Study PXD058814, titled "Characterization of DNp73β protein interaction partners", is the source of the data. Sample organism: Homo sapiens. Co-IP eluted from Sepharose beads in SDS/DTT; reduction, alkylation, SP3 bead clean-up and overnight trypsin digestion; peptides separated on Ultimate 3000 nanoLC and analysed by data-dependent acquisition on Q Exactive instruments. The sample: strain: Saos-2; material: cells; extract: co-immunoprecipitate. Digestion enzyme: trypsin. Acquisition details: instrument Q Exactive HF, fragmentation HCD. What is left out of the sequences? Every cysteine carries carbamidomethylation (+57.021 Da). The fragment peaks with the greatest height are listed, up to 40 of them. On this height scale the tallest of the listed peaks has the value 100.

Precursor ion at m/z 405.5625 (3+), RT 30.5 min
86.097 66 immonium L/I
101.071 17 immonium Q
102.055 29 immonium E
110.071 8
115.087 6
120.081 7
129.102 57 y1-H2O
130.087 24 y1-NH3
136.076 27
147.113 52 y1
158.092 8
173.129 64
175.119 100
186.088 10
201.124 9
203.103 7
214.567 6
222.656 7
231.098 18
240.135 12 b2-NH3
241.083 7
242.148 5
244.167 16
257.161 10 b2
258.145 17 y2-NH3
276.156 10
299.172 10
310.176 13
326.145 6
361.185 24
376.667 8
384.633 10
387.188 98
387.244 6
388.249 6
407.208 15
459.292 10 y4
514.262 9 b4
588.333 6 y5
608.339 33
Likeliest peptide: KQQELEALQK
Probability correct: 0.99
Modified residues: none; Molecular formula: C52H91N15O18; Error: -0.8 ppm; Intensity explained: 36%; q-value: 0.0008; From protein: Unconventional myosin-X (MYO10, Q9HD67); Position in protein: 858-867; Species: Homo sapiens; Observed mass: 1213.666 Da; Order not shown by the fragments: K1-Q2, Q3-E4, A7-Q9